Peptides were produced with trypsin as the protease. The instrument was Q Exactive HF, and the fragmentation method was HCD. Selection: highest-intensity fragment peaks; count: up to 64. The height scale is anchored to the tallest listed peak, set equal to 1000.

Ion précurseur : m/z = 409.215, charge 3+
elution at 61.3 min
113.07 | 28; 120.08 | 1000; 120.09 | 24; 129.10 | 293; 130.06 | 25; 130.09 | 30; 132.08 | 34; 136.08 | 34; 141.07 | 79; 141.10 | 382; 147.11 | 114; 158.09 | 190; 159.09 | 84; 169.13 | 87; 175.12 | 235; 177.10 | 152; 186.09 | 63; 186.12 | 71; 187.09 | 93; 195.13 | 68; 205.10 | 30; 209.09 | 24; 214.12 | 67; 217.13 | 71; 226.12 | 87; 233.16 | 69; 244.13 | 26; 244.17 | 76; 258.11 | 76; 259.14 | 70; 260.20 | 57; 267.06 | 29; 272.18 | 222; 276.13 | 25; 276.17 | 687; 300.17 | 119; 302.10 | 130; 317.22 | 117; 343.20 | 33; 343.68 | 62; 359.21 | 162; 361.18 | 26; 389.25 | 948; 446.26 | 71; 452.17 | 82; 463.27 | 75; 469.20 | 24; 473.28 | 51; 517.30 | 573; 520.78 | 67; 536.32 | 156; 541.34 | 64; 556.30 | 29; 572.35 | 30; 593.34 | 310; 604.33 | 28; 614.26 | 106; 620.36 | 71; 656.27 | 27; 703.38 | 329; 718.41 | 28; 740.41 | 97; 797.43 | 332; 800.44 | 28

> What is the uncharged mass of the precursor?
The neutral mass is 1224.623 Da, from (m/z − 1.00728) × 3.

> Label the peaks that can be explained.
[(175.12, "y1+"), (276.17, "y2+"), (389.25, "y3+"), (195.13, "y3++"), (536.32, "y4+"), (593.34, "y5+"), (740.41, "y6+"), (797.43, "y7+"), (463.27, "y8++"), (520.78, "y9++"), (556.30, "y10++"), (186.09, "b2+"), (259.14, "y2-NH3+"), (186.12, "y3-H2O++"), (469.20, "b5-NH3+"), (158.09, "a2+"), (177.10, "int(GF-CO)"), (205.10, "int(GF)"), (244.13, "int(DK)"), (120.08, "imm(F)")]

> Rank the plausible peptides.
NADKGFGFITR 0.99

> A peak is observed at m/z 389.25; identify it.
The ion y3+ gives the peak at m/z 389.25; it corresponds to the last 3 residues (ITR), charge 1+.

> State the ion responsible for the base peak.
The annotation at m/z 120.08 is imm(F), which stands for the immonium ion of phenylalanine.